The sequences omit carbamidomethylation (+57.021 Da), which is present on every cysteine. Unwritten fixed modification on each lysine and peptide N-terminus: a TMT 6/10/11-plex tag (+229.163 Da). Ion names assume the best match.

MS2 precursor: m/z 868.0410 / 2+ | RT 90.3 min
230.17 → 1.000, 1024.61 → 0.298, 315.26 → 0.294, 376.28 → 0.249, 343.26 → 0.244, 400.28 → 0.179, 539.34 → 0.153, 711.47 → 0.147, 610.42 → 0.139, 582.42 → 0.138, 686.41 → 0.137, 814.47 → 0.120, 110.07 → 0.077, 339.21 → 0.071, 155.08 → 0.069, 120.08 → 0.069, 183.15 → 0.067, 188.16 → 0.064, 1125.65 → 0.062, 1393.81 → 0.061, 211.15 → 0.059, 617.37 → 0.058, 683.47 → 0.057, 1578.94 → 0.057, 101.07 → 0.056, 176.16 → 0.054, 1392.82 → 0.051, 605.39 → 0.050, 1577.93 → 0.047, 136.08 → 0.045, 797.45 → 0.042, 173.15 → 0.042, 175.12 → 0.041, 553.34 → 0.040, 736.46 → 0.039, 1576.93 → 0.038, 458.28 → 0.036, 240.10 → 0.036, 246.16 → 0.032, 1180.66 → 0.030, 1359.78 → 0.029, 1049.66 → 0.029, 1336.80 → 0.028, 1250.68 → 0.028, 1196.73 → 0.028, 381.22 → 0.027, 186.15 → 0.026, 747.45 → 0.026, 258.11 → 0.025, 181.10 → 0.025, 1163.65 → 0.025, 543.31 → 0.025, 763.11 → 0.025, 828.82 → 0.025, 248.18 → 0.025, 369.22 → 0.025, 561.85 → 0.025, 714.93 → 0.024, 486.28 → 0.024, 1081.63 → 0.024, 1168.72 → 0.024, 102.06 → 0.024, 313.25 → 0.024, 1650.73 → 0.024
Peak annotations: 376.28 = y1 +K, 539.34 = y2 +Y, 686.41 = y3 +F, 814.47 = y4 +Q, 1024.61 = y6 +PL, 1125.65 = y7 +T, 1392.82 = y10 +GPI, 343.26 = b1 +I, 400.28 = b2 +G, 610.42 = b4 +PI, 711.47 = b5 +T, 1049.66 = b8 +PLQ, 1196.73 = b9 +F, 797.45 = y4-NH3, 315.26 = a1, 582.42 = a4, 683.47 = a5, 155.08 = GP internal, 183.15 = PI-CO internal, 211.15 = PI internal, 339.21 = PLQ internal, 369.22 = GPIT internal, 486.28 = PLQF internal, 101.07 = Imm-Q, 120.08 = Imm-F, 136.08 = Imm-Y, 230.17 = cleaved tag, 1393.81 = y10 isotope
Peptide: IGPITPLQFYK
Certainty: 99%
Alternative assignments: none close
PTMs: only the fixed ones; Formula: C79[13C]8H137N15[15N]2O19; Calculated monoisotopic mass: 1734.0486 Da; Share of listed intensity explained: 76%; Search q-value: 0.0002; Neutral mass: 1734.067 Da

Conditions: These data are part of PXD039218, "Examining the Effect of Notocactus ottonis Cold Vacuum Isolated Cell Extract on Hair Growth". Skin proteins extracted, FASP trypsin digestion, TMT 10-plex labelling, basic pH reversed-phase stage-tip fractionation into 12 fractions, LC-MS/MS on Q Exactive. The digestion used trypsin. Fragmentation: HCD; instrument: Q Exactive.